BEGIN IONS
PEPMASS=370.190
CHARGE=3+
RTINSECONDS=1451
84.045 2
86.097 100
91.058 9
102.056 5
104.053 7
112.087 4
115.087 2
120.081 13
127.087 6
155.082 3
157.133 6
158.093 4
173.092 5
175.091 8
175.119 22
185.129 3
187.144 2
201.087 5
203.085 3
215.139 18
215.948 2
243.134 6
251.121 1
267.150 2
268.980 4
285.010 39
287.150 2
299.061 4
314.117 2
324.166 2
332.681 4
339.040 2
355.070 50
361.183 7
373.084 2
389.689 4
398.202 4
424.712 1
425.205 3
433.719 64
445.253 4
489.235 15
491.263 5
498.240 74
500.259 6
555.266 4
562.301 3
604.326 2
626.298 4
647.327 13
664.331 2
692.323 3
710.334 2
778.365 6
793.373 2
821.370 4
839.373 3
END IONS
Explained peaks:
175.119 y1 +R
361.183 y3 +GE
332.681 y5++ +FR
398.202 y6++ +M
433.719 y7++ +A
498.240 y8++ +E
243.134 b2 +IE
158.093 y1-NH3
500.259 y4-NH3
647.327 y5-NH3
324.166 y5-NH3++
778.365 y6-NH3
389.689 y6-NH3++
424.712 y7-H2O++
425.205 y7-NH3++
489.235 y8-H2O++
215.139 a2
173.092 int(EA-CO)
175.091 int(AM-CO)
201.087 int(EA)
203.085 int(AM)
84.045 imm(E-H2O)
86.097 imm(L/I)
102.056 imm(E)
104.053 imm(M)
112.087 imm(R-NH3)
120.081 imm(F)
Match: IEAMFRGER
Reliability: very high, 99%
Lower-ranked matches: none in contention
Elemental formula: C47H77N15O14S | Monoisotopic mass: 1107.5495 Da | Explained intensity: 69% | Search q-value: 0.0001 | Neutral mass: 1107.548 Da | Order not fixed by the main ion series: F5-R6, G7-E8

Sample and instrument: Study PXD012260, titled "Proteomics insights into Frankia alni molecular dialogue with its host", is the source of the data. Species sampled: Frankia alni ACN14a. The protein sample was treated with trypsin for digestion. What were the spectra measured on? Q Exactive.